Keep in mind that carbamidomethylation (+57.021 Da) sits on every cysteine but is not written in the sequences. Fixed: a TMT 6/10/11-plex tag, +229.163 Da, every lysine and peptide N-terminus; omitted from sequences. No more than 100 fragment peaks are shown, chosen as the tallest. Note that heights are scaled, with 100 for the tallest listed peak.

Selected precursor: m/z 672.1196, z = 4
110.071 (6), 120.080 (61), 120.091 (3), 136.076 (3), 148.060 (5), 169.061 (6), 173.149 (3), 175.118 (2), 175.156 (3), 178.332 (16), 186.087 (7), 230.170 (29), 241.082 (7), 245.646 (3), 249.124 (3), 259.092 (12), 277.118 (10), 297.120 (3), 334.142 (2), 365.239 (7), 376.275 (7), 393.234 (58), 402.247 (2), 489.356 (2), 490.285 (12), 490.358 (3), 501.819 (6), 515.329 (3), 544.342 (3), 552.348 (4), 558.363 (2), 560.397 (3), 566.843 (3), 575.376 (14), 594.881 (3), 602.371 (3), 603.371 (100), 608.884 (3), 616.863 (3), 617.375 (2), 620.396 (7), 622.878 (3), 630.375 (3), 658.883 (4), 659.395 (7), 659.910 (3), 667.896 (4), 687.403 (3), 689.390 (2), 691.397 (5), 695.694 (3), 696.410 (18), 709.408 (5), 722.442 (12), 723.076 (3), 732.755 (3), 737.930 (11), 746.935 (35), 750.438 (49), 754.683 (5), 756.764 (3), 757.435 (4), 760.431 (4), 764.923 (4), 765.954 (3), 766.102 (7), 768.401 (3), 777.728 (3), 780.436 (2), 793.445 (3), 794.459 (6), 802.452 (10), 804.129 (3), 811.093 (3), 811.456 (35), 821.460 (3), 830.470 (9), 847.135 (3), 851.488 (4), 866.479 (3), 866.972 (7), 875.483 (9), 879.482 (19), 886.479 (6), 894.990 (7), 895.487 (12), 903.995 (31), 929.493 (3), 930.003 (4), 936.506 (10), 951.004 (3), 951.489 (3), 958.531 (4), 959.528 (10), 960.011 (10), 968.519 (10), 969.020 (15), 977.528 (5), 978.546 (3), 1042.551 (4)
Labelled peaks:
m/z 148.060: y1+ +E
m/z 977.528: y6+
m/z 667.896: y7++ +K
m/z 696.410: y8++ +G
m/z 746.935: y9++ +T
m/z 811.456: y10++ +E
m/z 875.483: y11++ +Q
m/z 903.995: y12++ +G
m/z 968.519: y13++ +E
m/z 393.234: b1+ +Y
m/z 490.285: b2+ +P
m/z 603.371: b3+ +L
m/z 750.438: b4+ +F
m/z 879.482: b5+ +E
m/z 936.506: b6+ +G
m/z 766.102: b14+++
m/z 259.092: y2-H2O+
m/z 959.528: y6-H2O+
m/z 687.403: y8-H2O++
m/z 737.930: y9-H2O++
m/z 802.452: y10-H2O++
m/z 866.479: y11-H2O++
m/z 866.972: y11-NH3++
m/z 894.990: y12-H2O++
m/z 895.487: y12-NH3++
m/z 960.011: y13-NH3++
m/z 365.239: a1+
m/z 575.376: a3+
m/z 722.442: a4+
m/z 851.488: a5+
m/z 186.087: internal GQ
m/z 249.124: internal FE-CO
m/z 277.118: internal FE
m/z 334.142: internal FEG
m/z 120.080: imm. F
m/z 136.076: imm. Y
m/z 230.170: intact tag
m/z 969.020: y13++ M+1
Assignment: YPLFEGQETGKKETIEE
P(correct): 0.99
Modifications: only the fixed ones
Monoisotopic mass: 2684.4517 Da
Share of listed intensity explained: 73%
Bonds covered: 13 of 16
From protein: Glycine--tRNA ligase (GARS1, P41250)
Position in protein: 723-739
Observed mass: 2684.449 Da
Residues the ladder does not order: K12-T14, I15-E16

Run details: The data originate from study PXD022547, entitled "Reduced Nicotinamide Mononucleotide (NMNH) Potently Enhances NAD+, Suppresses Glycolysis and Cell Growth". Sample: Homo sapiens. Sample details: material: cultured cells. Enzyme: trypsin. How were the spectra acquired? On Orbitrap Fusion Lumos, using HCD.